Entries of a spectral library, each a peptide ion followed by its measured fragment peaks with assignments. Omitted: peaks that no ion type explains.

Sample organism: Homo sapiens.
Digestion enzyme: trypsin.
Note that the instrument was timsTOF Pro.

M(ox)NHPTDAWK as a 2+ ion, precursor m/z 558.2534
<pre>
  335.149  22 [b3-CH4SO]
  371.147  17 [a3]
  385.171  8 [internal PTDA]
  399.146  42 [b3]
  404.231  28 [y3]
  419.197  7 [y7-NH3++]
  427.716  22 [y7++]
  496.201  7 [b4]
  519.266  7 [y4]
  526.256  11 [precursor-CH4SO++]
  526.754  14 [precursor-CH4SO++ isotope]
  620.299  10 [y5]
  695.250  7 [b6-NH3]
  699.341  8 [y6-H2O]
  712.272  26 [b6]
  717.354  100 [y6]
  719.317  15 [b7-CH4SO]
  766.297  7 [b7-NH3]
  783.307  37 [b7]
  836.401  7 [y7-H2O]
  854.425  8 [y7]
  969.383  14 [b8]
</pre>
Estimated confidence: 99%

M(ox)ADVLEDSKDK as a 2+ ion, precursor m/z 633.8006
<pre>
  316.095  17 [b3-H2O]
  477.264  38 [y4]
  482.259  18 [b5-CH4SO]
  503.238  17 [b9++]
  524.761  54 [y9++]
  574.281  16 [y5-H2O]
  592.295  44 [y5]
  601.801  41 [precursor-CH4SO++]
  721.334  85 [y6]
  834.422  95 [y7]
  933.484  58 [y8]
  1048.515  100 [y9]
</pre>
Estimated confidence: 99%